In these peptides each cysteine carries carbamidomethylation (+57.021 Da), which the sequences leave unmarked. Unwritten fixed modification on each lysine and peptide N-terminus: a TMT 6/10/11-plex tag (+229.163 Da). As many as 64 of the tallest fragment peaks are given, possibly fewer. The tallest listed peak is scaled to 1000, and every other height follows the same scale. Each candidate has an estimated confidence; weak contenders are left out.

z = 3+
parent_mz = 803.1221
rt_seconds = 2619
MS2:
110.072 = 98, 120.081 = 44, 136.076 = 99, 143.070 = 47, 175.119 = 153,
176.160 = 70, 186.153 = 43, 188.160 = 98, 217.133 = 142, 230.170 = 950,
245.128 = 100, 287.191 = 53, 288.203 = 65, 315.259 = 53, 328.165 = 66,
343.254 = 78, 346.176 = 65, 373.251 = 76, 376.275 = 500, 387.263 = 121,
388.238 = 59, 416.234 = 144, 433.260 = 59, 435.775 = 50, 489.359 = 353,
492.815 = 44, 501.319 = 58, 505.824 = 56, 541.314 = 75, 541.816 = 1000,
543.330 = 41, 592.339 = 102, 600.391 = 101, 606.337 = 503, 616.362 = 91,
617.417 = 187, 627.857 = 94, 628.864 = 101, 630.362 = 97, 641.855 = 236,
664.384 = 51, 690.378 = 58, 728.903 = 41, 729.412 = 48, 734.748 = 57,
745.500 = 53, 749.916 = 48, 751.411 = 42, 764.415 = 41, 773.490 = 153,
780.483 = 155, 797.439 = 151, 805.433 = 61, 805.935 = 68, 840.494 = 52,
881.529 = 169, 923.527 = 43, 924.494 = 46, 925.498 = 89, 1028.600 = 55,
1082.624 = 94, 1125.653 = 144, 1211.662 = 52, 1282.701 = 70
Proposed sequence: GEKPPDEAPFTYQLK
Match probability: 99%
Calculated mass: 2406.3403 Da
Error: +1.7 ppm
Share of listed intensity explained: 72%
Cleavages seen: 13 of 14
Protein: Titin (Ttn, A2ASS6)
Protein's organism: Mus musculus
Termini: one end was not made by the enzyme
Order not fixed by the main ion series: P5-D6
Interpreted peaks: 120.081 -> immonium F | 136.076 -> immonium Y | 217.133 -> PF-CO internal | 230.170 -> whole tag | 245.128 -> PF internal | 287.191 -> b1 | 328.165 -> PFT-H2O internal | 346.176 -> PFT internal | 376.275 -> y1 | 388.238 -> a2 | 416.234 -> b2 | 435.775 -> b4++ | 489.359 -> y2 | 541.816 -> b6++ | 600.391 -> y3-NH3 | 606.337 -> b7++ | 617.417 -> y3 | 641.855 -> b8++ | 690.378 -> b9++ | 745.500 -> a3 | 773.490 -> b3 | 780.483 -> y4 | 797.439 -> precursor-NH3+++ | 805.433 -> b11-H2O++ | 805.935 -> b11-H2O++ iso1 | 881.529 -> y5 | 1028.600 -> y6 | 1082.624 -> b6 | 1125.653 -> y7 | 1211.662 -> b7 | 1282.701 -> b8

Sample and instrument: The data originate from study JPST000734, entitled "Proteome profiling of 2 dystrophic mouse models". Derived from Mus musculus. Sample details: strain: C57BL/6 background; material: tibialis anterior muscle; health: mixed: healthy and Duchenne muscular dystrophy models; multiplexed genotypes: wild type, mdx, mdx52 (3 mice each); fraction: IEF fraction 59. The protease used was trypsin. Measured on Q Exactive (HCD).